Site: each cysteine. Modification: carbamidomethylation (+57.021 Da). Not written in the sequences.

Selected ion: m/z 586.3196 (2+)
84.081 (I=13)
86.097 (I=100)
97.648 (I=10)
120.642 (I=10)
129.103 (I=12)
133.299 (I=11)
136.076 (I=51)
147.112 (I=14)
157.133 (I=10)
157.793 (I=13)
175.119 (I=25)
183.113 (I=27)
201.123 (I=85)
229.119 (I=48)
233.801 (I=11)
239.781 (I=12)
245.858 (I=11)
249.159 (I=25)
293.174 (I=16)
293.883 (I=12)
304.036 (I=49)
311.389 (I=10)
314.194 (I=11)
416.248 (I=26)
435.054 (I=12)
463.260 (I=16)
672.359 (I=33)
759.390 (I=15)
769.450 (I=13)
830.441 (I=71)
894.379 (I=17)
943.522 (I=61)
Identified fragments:
175.119  y1
293.174  y5(2+)
672.359  y6
830.441  y8
943.522  y9
229.119  b2
463.260  y9-18(2+)
201.123  a2
86.097  imm. L/I
Sequence: EVLGTSPEAIR (confident)
Modified residues: none
Theoretical neutral mass: 1170.6245 Da
Error: +0.2 ppm
Share of listed intensity explained: 53%
Cleavages seen: 5 of 10
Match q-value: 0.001
Species: Toxoplasma gondii
Order not fixed by the main ion series: E1-V2, G4-T5, P7-I10

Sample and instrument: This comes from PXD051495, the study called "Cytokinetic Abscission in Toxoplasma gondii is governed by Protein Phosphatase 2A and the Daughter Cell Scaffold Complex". The sample was prepared from Toxoplasma gondii. Parasite lysates immunoprecipitated with anti-Ty or anti-myc on protein A beads; iST kit (IP) or urea/trypsin in-solution digestion (input); nanoLC C18 90 min gradient, Q Exactive HF, data-dependent HCD. Proteolysis: trypsin. MS used: Q Exactive HF.